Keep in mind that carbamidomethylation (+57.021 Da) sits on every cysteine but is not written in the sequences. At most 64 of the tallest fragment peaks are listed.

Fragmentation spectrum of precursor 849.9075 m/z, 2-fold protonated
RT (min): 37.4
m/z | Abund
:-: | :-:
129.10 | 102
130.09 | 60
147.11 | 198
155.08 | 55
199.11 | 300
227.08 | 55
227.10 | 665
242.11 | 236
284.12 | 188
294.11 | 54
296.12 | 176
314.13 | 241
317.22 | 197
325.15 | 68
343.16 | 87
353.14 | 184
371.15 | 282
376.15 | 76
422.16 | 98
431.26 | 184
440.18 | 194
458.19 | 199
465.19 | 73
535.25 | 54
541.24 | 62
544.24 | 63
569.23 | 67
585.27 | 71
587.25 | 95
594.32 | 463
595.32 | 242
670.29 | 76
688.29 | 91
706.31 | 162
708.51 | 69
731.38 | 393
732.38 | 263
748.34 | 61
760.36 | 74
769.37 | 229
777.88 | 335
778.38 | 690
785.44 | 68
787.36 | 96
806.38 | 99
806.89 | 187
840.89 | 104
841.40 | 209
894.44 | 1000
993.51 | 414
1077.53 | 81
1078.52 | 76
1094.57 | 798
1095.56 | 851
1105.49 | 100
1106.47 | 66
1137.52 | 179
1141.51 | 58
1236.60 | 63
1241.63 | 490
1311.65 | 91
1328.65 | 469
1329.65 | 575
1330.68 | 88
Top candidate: SGPESFTVYHYNGLK
P(correct): 99%
PTMs: none
Molecular formula: C78H111N19O24
Calculated mass: 1697.8049 Da
Explained intensity: 72%
Backbone bonds with an ion: 13 of 14
Protein: Ubiquitin carboxyl-terminal hydrolase MINDY-3 (MINDY3, Q9H8M7)
Taxon: Homo sapiens
Measured neutral mass: 1697.800 Da
Order taken from the database: G13-L14
Fragment ions: y1-H2O+ = 129.10, y1-NH3+ = 130.09, y1+ = 147.11, internal GP = 155.08, internal PE-CO = 199.11, internal PE = 227.10, b3+ = 242.11, internal GPE = 284.12, internal PES-H2O = 296.12, internal PES = 314.13, y3+ = 317.22, a4+ = 343.16, b4-H2O+ = 353.14, b4+ = 371.15, y4+ = 431.26, b5-H2O+ = 440.18, b5+ = 458.19, internal ESFT = 465.19, b10-H2O++ = 544.24, b6-H2O+ = 587.25, y5+ = 594.32, b7-H2O+ = 688.29, b7+ = 706.31, y6+ = 731.38, y13-NH3++ = 769.37, y13++ = 777.88, b8-H2O+ = 787.36, y14++ = 806.38, p-H2O++ = 840.89, p-NH3++ = 841.40, y7+ = 894.44, y8+ = 993.51, y9-NH3+ = 1077.53, y9+ = 1094.57, b10+ = 1105.49, y10+ = 1241.63, y11+ = 1328.65, y11+ isotope = 1329.65

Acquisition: The sample was obtained from Homo sapiens. Fragmentation was carried out by HCD.